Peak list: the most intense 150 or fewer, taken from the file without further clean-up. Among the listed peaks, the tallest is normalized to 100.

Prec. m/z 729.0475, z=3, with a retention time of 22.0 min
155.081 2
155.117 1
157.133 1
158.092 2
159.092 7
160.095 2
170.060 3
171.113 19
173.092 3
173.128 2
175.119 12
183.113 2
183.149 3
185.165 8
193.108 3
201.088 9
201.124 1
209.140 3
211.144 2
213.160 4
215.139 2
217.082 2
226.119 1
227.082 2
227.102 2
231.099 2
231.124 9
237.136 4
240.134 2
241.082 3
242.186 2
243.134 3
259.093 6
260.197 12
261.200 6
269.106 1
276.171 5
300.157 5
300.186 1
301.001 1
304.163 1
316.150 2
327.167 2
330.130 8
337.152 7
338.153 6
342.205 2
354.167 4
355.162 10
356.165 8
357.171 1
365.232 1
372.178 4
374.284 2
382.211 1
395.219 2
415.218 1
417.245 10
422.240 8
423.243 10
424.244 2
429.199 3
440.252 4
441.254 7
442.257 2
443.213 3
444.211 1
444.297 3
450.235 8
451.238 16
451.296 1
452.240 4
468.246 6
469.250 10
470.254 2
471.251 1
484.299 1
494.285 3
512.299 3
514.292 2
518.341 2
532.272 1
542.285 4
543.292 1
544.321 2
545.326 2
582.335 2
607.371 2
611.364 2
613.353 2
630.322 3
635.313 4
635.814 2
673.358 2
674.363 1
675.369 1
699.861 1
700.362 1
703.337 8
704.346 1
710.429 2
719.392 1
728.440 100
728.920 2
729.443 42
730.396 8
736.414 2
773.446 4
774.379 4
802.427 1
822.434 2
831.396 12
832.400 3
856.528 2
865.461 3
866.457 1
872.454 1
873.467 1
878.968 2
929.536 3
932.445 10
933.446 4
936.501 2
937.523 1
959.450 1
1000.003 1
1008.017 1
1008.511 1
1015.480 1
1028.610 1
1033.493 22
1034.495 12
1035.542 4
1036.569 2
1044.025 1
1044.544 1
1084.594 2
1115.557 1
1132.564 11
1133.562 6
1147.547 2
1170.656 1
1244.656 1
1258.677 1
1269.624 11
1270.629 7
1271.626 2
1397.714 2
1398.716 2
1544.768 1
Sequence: VAEELVFKHVTTGAGNDLER, probability 99%
Mods: none | Formula: C95H153N27O32 | Monoisotopic mass: 2184.1175 Da | Precursor mass error: +1.5 ppm | Bonds covered: 17 of 19 | Protein: ATP-dependent zinc metalloprotease FtsH (ftsH, A0A0K2GB75) | Order taken from the database: V1-A2, G15-N16
Explained peaks:
ion	m/z
y1+	175.119
y2+	304.163
y3+	417.245
y4+	532.272
y6+	703.337
y7+	774.379
y8+	831.396
y9+	932.445
y10+	1033.493
y11+	1132.564
y12+	1269.624
y12++	635.313
y13+	1397.714
y14+	1544.768
y15++	822.434
y16++	878.968
y18++	1008.017
b2+	171.113
b3+	300.157
b4+	429.199
b5+	542.285
y1-NH3+	158.092
y10-H2O+	1015.480
a5+	514.292
internal-AEE	330.130
internal-ELV	342.205
internal-EEL-H2O	354.167
internal-KHV	365.232
internal-EEL	372.178
internal-AEEL	443.213
internal-VFKH	512.299
b5+ 13C	543.292
y12++ 13C	635.814
y6+ 13C	704.346
y8+ 13C	832.400
y9+ 13C	933.446
y18++ 13C	1008.511
y10+ 13C	1034.495
y11+ 13C	1133.562
y12+ 13C	1270.629
y12+ 13C2	1271.626
y13+ 13C	1398.716

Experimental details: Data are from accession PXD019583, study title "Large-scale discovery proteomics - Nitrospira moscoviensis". The biological material was derived from Nitrospira moscoviensis. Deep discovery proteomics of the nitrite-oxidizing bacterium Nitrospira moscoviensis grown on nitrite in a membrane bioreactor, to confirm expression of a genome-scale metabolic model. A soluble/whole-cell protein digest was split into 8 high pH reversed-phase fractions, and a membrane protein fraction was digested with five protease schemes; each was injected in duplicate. Recorded for this sample: strain: M-1; genome: NZ_CP011801.1; material: cells; medium: NOB mineral salts medium with nitrite; setting: membrane bioreactor, steady state; extract: membrane protein fraction (DDM solubilised). The enzyme used for digestion was trypsin. Instrument of acquisition: Q Exactive.